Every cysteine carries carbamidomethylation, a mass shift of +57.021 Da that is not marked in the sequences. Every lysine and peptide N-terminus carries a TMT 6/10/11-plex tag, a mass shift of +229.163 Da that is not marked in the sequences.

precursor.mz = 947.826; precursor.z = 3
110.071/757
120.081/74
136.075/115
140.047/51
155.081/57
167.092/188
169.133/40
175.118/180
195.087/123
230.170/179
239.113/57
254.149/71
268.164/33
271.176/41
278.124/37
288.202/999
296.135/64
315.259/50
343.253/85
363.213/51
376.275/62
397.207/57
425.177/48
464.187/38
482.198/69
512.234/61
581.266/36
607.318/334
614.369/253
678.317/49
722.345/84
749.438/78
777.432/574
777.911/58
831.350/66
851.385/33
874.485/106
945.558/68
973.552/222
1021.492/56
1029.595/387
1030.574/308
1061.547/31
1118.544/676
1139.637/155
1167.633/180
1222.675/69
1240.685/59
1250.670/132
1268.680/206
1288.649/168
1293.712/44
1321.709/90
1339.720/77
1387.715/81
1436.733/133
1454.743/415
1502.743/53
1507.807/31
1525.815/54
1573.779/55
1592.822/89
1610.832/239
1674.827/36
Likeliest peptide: IGDVYPVGHTADVGIPGLEDFGDLR (confidence 99%)
Modified residues: only the fixed ones
Elemental formula: C125[13C]4H198N31[15N]O40
Share of listed intensity explained: 88%
Bonds covered: 19 of 24
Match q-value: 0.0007
Protein: Calponin-homology (CH) domain-containing protein (NEMVEDRAFT_v1g239614, A7RNL3)
Position in protein: 2246-2270
Taxon: Nematostella vectensis
Observed mass: 2840.456 Da
Order not shown by the fragments: G2-V4, G17-L18, F21-D23
Ion assignments: 110.071 = imm. H, 120.081 = imm. F, 136.075 = imm. Y, 155.081 = internal PG, 167.092 = internal GH-CO, 175.118 = y1, 195.087 = internal GH, 230.170 = cleaved tag, 239.113 = internal HT, 254.149 = internal PVG, 268.164 = internal GIP, 271.176 = y2-NH3, 278.124 = internal GHT-H2O, 288.202 = y2, 296.135 = internal GHT, 315.259 = a1, 343.253 = b1, 397.207 = internal PGLE, 425.177 = internal HTAD, 512.234 = internal PGLED, 607.318 = y5, 614.369 = b4, 722.345 = y6, 749.438 = a5, 777.432 = b5, 851.385 = y7, 874.485 = b6, 945.558 = a7, 973.552 = b7, 1021.492 = y9, 1030.574 = b8, 1118.544 = y10, 1139.637 = a9, 1167.633 = b9, 1240.685 = a10, 1250.670 = b10-H2O, 1268.680 = b10, 1288.649 = y12, 1321.709 = b11-H2O, 1339.720 = b11, 1387.715 = y13, 1436.733 = b12-H2O, 1454.743 = b12, 1502.743 = y14, 1573.779 = y15, 1592.822 = b14-H2O, 1610.832 = b14, 1674.827 = y16

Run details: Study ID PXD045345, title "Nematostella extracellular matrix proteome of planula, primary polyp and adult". Source species: Nematostella vectensis. The sample: material: decellularized mesoglea (extracellular matrix). Protease: trypsin. Recorded on Q Exactive.